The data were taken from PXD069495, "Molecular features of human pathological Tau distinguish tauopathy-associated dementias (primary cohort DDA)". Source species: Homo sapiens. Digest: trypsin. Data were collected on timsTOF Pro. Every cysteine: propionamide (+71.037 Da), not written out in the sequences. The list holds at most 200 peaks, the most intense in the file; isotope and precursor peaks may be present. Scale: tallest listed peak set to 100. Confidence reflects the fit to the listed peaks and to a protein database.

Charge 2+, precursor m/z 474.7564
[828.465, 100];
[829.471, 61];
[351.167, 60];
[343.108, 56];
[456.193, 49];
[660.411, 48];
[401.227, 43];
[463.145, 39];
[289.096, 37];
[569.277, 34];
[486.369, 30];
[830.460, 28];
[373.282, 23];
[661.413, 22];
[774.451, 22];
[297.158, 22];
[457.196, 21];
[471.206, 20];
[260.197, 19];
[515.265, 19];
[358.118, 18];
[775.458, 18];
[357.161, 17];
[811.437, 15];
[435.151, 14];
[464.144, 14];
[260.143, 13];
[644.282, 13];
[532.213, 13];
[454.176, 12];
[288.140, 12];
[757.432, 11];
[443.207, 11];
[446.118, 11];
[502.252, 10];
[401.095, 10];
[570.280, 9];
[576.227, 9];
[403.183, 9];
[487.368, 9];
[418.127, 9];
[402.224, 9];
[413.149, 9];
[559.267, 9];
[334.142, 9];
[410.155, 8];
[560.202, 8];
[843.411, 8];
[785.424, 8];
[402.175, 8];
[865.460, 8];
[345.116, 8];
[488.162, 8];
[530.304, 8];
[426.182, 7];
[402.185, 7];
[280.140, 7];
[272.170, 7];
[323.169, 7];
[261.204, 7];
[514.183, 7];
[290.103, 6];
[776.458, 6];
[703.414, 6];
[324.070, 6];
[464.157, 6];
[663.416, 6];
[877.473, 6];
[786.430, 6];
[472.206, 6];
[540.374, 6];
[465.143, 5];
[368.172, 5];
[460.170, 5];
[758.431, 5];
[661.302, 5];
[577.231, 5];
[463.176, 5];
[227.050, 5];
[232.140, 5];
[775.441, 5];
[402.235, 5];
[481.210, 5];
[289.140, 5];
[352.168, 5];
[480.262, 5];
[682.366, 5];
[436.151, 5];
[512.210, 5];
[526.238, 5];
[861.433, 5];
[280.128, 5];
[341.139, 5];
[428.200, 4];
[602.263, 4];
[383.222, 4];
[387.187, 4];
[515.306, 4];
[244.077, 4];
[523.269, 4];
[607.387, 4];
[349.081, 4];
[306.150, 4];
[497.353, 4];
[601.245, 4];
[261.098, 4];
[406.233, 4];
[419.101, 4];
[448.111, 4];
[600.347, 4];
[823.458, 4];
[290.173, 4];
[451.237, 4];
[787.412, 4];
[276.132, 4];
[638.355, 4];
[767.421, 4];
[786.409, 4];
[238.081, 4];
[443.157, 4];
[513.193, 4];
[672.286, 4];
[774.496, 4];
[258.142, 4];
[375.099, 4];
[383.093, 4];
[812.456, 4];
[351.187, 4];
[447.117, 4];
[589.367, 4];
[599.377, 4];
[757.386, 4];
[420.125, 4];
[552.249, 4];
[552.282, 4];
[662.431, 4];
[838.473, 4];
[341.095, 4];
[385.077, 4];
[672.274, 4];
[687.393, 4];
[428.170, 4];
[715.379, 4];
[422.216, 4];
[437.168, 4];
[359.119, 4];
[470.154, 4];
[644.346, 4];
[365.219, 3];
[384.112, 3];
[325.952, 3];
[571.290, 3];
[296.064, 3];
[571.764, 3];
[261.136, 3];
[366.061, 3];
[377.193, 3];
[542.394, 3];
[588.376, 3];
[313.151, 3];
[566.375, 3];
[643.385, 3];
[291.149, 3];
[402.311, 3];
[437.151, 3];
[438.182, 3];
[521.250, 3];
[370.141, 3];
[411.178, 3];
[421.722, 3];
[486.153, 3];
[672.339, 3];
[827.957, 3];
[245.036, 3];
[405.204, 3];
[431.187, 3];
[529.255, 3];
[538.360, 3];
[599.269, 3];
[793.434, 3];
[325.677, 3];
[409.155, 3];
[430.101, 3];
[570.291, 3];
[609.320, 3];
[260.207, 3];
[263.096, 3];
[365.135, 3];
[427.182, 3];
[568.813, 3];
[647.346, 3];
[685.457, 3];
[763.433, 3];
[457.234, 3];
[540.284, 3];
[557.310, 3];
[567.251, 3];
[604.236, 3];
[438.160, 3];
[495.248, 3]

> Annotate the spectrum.
y2 +LK at 260.197, y3 +L at 373.282, y4 +L at 486.369, y5 +C at 660.411, y6 +N at 774.451, b2 +CN at 289.096, b3 +C at 463.145, b4 +L at 576.227, y5-NH3 at 643.385, y6-NH3 at 757.432, b3-NH3 at 446.118, b5-NH3 at 672.286, a2 at 261.098, a3 at 435.151, int(NCLL) at 515.265, a3 iso1 at 436.151, b3-NH3 iso1 at 447.117, y4 iso1 at 487.368, b4 iso1 at 577.231, y5 iso1 at 661.413, y6-NH3 iso1 at 758.431, y6 iso1 at 775.458, y6 iso2 at 776.458

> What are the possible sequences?
CNCLLLK
Estimated probability: 0.95
Alternative assignments: nothing close

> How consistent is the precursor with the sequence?
With a calculated m/z of 474.7539, the error comes to +5.3 ppm.

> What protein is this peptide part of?
Gamma-enolase (ENO2, P09104), residues 337 to 343; it is shared, with other genes numbering 2.

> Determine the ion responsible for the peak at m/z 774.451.
m/z: 774.451 | Ion: y6 | Description: the last 6 residues (NCLLLK), charge 1+

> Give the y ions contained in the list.
y2, y3, y4, y5 and y6.